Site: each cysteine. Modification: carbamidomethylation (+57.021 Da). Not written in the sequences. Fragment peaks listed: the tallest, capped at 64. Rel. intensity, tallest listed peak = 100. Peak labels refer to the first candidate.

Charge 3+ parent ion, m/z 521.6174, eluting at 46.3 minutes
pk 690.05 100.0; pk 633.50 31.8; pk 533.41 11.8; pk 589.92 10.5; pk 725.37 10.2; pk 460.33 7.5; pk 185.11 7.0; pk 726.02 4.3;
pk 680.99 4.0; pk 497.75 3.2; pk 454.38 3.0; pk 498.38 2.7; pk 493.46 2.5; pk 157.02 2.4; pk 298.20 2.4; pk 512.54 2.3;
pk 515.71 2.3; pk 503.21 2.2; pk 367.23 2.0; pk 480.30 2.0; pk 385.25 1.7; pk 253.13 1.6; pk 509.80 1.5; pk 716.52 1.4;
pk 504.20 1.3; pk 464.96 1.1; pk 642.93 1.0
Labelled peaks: 497.75: y9^2+ | 533.41: y10^2+ +A | 589.92: y11^2+ +I | 633.50: y12^2+ +S | 690.05: y13^2+ +L | 460.33: y13^3+ | 725.37: y14^2+ +A | 185.11: b2 +LA | 298.20: b3 +L | 385.25: b4 +S | 498.38: b5 +I | 680.99: y13-H2O^2+ | 367.23: b4-H2O | 157.02: a2 | 515.71: p-H2O^3+
Sequence: LALSIASGLAHLHME (0.99)
Theoretical neutral mass: 1561.8286 Da | Intensity explained: 89% | Bonds covered: 6 of 14 | Precursor neutral mass: 1561.830 Da | Cleavage: one end was not made by the enzyme | Order not fixed by the main ion series: S7-E15

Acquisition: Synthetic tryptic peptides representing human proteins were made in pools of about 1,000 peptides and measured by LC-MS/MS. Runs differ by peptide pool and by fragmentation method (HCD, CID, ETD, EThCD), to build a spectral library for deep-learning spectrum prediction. Recorded for this sample: run type: standard; material: synthetic tryptic peptide pool. These are CID spectra acquired on Orbitrap Fusion ETD. The fragment scans are low resolution (about ±0.5 m/z). Sample: chemically synthesised peptides.